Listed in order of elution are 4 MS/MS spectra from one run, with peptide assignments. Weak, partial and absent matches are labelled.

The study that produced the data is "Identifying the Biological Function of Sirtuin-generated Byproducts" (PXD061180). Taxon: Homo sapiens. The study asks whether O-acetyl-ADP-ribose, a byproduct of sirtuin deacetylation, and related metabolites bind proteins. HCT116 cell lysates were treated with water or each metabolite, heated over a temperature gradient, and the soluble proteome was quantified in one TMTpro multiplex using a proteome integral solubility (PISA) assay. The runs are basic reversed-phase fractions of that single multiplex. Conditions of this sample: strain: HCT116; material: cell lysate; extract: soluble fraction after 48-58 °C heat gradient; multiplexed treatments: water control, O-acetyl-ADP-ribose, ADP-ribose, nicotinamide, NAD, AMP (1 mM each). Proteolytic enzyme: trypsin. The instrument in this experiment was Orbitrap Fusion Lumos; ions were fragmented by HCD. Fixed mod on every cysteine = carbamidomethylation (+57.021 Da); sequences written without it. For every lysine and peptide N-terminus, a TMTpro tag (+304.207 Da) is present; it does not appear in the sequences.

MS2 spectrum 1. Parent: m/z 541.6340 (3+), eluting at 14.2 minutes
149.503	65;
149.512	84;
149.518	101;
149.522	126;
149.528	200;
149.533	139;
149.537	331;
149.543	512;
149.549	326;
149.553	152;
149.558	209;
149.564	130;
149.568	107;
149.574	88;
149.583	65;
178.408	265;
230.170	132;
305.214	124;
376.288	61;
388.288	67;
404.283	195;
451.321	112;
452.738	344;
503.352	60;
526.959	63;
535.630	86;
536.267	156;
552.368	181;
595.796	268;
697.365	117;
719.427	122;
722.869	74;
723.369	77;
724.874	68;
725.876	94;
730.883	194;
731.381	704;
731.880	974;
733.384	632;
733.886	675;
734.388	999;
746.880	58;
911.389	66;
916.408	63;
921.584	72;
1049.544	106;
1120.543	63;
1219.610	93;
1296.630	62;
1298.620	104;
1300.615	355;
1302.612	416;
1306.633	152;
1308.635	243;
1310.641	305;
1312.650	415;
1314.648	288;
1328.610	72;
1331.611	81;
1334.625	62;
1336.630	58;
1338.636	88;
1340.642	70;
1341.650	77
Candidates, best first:
1) VVSETNDTK + a sodium ion in place of a proton (+21.982 Da) (site open) | 0.40
Annotation: 451.321 -> y1 +K, 552.368 -> y2 +T, 452.738 -> y5^2+ +TND[Cation:Na], 1120.543 -> y7 +SE, 1219.610 -> y8 +V, 404.283 -> b1 +V, 503.352 -> b2 +V, 719.427 -> b4 +SE, 376.288 -> a1, 535.630 -> prec-H2O^3+, 305.214 -> whole tag

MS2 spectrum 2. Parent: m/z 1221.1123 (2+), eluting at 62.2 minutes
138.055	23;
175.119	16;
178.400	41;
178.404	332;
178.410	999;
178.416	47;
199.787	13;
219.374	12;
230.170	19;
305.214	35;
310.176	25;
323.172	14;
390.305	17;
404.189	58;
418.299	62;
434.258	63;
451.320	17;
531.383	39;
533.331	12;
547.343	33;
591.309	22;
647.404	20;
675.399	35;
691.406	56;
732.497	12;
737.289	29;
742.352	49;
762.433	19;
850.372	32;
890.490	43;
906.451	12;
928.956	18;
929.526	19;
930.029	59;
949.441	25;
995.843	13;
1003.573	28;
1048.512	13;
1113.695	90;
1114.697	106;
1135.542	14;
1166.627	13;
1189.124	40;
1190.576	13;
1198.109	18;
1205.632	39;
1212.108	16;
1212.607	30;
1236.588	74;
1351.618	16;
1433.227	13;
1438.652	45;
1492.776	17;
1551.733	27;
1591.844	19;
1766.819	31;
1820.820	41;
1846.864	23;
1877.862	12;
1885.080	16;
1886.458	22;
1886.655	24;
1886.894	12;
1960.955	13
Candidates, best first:
1) ELQSQISDTSVVLSMDNS[Formyl]R | 0.85
Modified residues: formylation on S18
Calculated monoisotopic mass: 2440.2076 Da
Bond coverage: 15 of 18
Annotation: 175.119 -> y1 +R, 404.189 -> y3 +NS[Formyl], 737.289 -> y6 +SMD, 850.372 -> y7 +L, 949.441 -> y8 +V, 1048.512 -> y9 +V, 1135.542 -> y10 +S, 1236.588 -> y11 +T, 1351.618 -> y12 +D, 1438.652 -> y13 +S, 1551.733 -> y14 +I, 1766.819 -> y16 +SQ, 434.258 -> b1 +E, 547.343 -> b2 +L, 675.399 -> b3 +Q, 762.433 -> b4 +S, 890.490 -> b5 +Q, 1003.573 -> b6 +I, 1205.632 -> b8 +SD, 1492.776 -> b11 +TSV, 1591.844 -> b12 +V, 1877.862 -> y17-NH3, 647.404 -> a3, 1212.108 -> prec-H2O^2+, 1212.607 -> prec-NH3^2+, 305.214 -> whole tag

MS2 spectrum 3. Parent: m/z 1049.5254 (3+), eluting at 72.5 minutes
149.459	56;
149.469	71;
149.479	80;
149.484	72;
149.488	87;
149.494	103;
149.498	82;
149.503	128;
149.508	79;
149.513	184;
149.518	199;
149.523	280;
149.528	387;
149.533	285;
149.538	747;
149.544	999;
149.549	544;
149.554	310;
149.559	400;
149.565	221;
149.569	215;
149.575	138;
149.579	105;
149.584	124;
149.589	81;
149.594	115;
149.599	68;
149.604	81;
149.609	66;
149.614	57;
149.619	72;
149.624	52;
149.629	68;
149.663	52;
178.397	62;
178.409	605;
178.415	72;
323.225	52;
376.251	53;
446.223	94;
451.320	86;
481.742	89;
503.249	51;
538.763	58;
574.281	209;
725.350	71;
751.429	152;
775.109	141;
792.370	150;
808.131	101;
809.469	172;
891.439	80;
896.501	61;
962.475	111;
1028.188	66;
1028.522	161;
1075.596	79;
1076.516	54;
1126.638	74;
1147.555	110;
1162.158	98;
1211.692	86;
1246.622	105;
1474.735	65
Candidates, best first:
1) AEGS[Formyl]DVANAVLDGADCIM[Oxidation]LSGETAK | 0.35
Annotation: 451.320 -> y1 +K, 809.469 -> y5, 896.501 -> y6 +S, 376.251 -> b1 +A, 792.370 -> b5, 891.439 -> b6 +V, 962.475 -> b7 +A, 1076.516 -> b8 +N, 1147.555 -> b9 +A, 1246.622 -> b10 +V, 1474.735 -> b12 +LD, 1028.188 -> prec-CH4SO^3+, 1028.522 -> prec-CH4SO^3+ iso1

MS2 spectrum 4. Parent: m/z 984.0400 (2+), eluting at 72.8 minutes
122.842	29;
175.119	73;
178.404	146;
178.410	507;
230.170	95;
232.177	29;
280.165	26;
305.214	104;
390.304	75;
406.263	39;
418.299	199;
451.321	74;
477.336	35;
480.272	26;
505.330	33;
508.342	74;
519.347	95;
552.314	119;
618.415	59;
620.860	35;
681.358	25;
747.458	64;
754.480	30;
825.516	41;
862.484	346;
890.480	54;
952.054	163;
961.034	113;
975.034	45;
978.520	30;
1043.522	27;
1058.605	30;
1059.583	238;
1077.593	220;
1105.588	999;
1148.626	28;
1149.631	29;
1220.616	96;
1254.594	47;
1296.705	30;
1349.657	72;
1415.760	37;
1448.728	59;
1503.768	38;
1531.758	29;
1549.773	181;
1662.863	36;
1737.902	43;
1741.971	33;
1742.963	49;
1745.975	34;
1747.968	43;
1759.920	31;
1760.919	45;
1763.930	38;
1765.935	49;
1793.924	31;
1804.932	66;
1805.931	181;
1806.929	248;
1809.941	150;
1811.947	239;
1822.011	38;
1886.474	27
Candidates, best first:
1) LTVEDPVT[Formyl]VEYITR | 0.85
Modified residues: formylation on T8
Calculated monoisotopic mass: 1966.0584 Da
Bond coverage: 9 of 13
Annotation: 175.119 -> y1 +R, 552.314 -> y4 +YIT, 681.358 -> y5 +E, 1105.588 -> y9, 1220.616 -> y10 +D, 1349.657 -> y11 +E, 1448.728 -> y12 +V, 1549.773 -> y13 +T, 418.299 -> b1 +L, 519.347 -> b2 +T, 618.415 -> b3 +V, 747.458 -> b4 +E, 862.484 -> b5 +D, 1058.605 -> b7 +PV, 1415.760 -> b10 +T[Formyl]VE, 1531.758 -> y13-H2O, 390.304 -> a1, 975.034 -> prec-H2O^2+, 305.214 -> whole tag